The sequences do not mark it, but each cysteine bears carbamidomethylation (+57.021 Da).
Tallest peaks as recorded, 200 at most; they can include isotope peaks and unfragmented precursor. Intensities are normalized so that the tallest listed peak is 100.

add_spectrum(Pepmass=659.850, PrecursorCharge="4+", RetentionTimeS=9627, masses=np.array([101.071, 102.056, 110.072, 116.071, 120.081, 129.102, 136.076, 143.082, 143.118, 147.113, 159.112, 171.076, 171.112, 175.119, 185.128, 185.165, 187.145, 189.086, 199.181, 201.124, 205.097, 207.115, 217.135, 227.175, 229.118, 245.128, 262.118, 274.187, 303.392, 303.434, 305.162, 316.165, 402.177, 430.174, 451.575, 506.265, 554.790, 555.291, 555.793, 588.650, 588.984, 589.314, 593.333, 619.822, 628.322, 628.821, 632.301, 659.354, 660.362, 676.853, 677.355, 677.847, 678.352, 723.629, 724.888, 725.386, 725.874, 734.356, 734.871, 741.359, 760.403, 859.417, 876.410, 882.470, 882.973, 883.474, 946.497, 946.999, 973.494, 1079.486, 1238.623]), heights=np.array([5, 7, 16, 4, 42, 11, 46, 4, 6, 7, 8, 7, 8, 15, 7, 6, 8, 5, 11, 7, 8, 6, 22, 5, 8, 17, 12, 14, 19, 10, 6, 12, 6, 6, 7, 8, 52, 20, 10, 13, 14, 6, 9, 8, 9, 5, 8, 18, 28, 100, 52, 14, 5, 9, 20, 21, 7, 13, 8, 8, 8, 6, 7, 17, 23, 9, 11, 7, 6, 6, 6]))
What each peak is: y1 175.119 | y5 593.333 | y12 1238.623 | y12(2+) 619.822 | y14(2+) 724.888 | y15(2+) 760.403 | y17(2+) 882.470 | y17(3+) 588.650 | y19(2+) 946.497 | b2 205.097 | b3 262.118 | b7 632.301 | b5-H2O 430.174 | APF internal 316.165 | imm. H 110.072 | imm. F 120.081 | imm. Y 136.076 | y17(3+) 13C 588.984 | y17(3+) 13C2 589.314 | y14(2+) 13C 725.386 | y17(2+) 13C 882.973 | y17(2+) 13C2 883.474 | y19(2+) 13C 946.999
Shortlist:
* FGGADALLGAPFAPLHGGGSLHYALAR: 0.90
Modified residues: none | Formula: C122H182N34O32 | Monoisotopic mass: 2635.3659 Da | Cleavages seen: 10 of 26 | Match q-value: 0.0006

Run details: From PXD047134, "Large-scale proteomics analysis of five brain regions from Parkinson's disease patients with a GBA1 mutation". Sample origin: Homo sapiens. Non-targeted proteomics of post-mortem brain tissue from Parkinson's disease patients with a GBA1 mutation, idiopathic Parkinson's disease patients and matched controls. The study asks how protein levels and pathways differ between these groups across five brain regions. Sample conditions: material: brain tissue; clinical group: idiopathic Parkinson's disease. The proteins underwent trypsin digestion. MS/MS on Q Exactive HF, fragmentation by HCD.